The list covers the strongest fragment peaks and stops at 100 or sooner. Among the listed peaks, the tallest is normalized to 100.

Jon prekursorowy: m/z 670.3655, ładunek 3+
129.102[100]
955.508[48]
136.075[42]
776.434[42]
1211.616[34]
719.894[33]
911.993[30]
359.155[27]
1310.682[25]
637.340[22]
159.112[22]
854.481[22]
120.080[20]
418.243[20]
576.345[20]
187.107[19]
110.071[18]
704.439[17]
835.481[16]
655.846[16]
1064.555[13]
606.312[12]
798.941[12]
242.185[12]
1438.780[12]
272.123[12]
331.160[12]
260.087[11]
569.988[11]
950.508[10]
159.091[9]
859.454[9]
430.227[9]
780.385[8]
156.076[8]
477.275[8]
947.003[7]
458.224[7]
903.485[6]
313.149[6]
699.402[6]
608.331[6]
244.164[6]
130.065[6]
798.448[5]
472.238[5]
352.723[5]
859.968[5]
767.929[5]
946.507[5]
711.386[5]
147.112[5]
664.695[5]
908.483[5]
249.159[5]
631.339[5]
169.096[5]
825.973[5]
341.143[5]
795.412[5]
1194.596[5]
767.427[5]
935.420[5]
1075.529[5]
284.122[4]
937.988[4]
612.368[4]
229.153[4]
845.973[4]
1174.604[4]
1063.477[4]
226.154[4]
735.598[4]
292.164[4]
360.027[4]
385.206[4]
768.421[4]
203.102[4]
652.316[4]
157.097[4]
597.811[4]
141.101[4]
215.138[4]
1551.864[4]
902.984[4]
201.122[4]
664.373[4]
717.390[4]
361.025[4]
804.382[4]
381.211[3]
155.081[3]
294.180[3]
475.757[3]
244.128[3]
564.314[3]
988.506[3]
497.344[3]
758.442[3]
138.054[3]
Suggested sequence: VSDGVIKVFNDMKVRKSS
Probability: 0.99
Theoretical neutral mass: 2008.0775 Da; Precursor mass error: -1.4 ppm; Explained intensity: 73%; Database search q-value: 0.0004; Source protein: Cofilin-1 (CFL1, P23528); Residues: 7-24; Precursor neutral mass: 2008.075 Da
What each peak is:
int. GV-CO 129.10
y17++ 955.51
y13++ 776.43
y10 1211.62
y12++ 719.89
y16++ 911.99
b4 359.16
y11 1310.68
y17+++ 637.34
a2 159.11
y15++ 854.48
imm(F) 120.08
y7++ 418.24
y5 576.35
b2 187.11
y6 704.44
y7 835.48
y11++ 655.85
y9 1064.56
y10++ 606.31
int. IK 242.19
y12 1438.78
int. DGV 272.12
a4 331.16
int. SDG 260.09
y15+++ 569.99
y8 950.51
a5 430.23
y4 477.28
y17-NH3++ 947.00
b5 458.22
y16-NH3++ 903.49
b7 699.40
y16+++ 608.33
y6++ 352.72
y13-NH3++ 767.93
y17-H2O++ 946.51
y12-NH3++ 711.39
precursor-NH3+++ 664.70
b2-H2O 169.10
y14++ 825.97
b4-H2O 341.14
y10-NH3 1194.60
y13-H2O++ 767.43
b3-H2O 284.12
y15-NH3++ 845.97
b11 1174.60
int. DGVI 385.21
int. GV 157.10
y13 1551.86
y16-H2O++ 902.98
y8++ 475.76

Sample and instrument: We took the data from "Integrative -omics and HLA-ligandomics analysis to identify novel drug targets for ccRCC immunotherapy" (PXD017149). Taxon: Homo sapiens. Sample conditions: material: tumor tissue; clinical group: clear cell renal cell carcinoma; extract: HLA class II peptides (Tü39 and L243 immunoprecipitation). The samples were not digested with a protease. The spectra come from LTQ Orbitrap, and fragmentation was by HCD.